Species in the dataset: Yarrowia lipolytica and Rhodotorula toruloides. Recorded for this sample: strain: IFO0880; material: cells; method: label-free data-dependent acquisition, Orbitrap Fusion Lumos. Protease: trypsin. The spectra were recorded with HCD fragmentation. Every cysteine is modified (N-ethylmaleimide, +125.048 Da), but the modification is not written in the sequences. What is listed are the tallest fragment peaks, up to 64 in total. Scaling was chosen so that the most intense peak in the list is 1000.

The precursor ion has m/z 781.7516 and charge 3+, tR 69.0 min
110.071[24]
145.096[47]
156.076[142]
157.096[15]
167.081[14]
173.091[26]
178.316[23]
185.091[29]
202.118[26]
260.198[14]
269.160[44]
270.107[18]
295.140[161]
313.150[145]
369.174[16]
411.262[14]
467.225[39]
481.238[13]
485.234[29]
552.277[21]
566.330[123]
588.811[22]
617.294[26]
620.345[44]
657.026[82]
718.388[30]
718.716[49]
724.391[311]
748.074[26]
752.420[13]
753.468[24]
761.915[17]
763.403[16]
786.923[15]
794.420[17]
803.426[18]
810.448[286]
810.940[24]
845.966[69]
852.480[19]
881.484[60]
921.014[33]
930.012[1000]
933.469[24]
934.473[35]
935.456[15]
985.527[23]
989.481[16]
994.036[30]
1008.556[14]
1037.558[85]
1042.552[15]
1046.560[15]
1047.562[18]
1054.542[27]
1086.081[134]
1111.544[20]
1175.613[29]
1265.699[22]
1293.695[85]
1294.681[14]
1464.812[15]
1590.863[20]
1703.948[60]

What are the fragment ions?
156.08	y1
269.16	y2
566.33	y5
752.42	y7
761.92	y14²⁺
810.45	y15²⁺
845.97	y16²⁺
881.48	y17²⁺
930.01	y18²⁺
994.04	y19²⁺
1037.56	y20²⁺
1086.08	y21²⁺
724.39	y21³⁺
748.07	y22³⁺
173.09	b2
485.23	b5
921.01	y18-H2O²⁺
985.53	y19-NH3²⁺
467.23	b5-H2O
145.10	a2
157.10	int. PS-CO
167.08	int. PS-H2O
185.09	int. PS
295.14	int. PSQ-H2O
313.15	int. PSQ
411.26	int. PSLL
481.24	int. PSQPA
552.28	int. PSQPAA
620.35	int. PPRAPT
110.07	immonium H

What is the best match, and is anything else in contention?
1. TAPSQPAAPPRAPTFTSVPSLLH (confidence 0.99)